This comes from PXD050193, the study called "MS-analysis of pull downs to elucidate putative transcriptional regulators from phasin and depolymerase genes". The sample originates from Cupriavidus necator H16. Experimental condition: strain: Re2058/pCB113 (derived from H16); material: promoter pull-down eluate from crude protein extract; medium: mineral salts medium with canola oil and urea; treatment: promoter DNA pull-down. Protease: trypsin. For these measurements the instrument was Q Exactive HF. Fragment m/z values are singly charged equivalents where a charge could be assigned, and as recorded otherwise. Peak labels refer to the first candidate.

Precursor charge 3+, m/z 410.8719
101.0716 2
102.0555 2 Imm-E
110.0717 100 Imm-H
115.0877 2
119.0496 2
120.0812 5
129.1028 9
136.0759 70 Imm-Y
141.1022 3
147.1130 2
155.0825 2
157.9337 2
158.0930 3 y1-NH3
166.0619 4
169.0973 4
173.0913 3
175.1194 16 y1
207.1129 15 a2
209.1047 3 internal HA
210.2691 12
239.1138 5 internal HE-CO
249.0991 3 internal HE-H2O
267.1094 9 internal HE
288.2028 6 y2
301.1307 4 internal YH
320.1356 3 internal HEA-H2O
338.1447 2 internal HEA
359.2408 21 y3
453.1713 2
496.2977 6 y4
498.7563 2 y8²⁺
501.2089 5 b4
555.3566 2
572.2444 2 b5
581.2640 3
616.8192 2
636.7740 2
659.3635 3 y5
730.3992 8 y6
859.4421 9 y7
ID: AYHEAYHALR (very high, 99%)
Elemental formula: C56H79N17O15 | Calculated mass: 1229.5942 Da | Precursor error: -0.2 ppm | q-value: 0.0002 | From protein: Malic enzyme (NADP) (maeB, Q0KCX7) | Location: 524-533 | Organism: Cupriavidus necator | Neutral mass: 1229.594 Da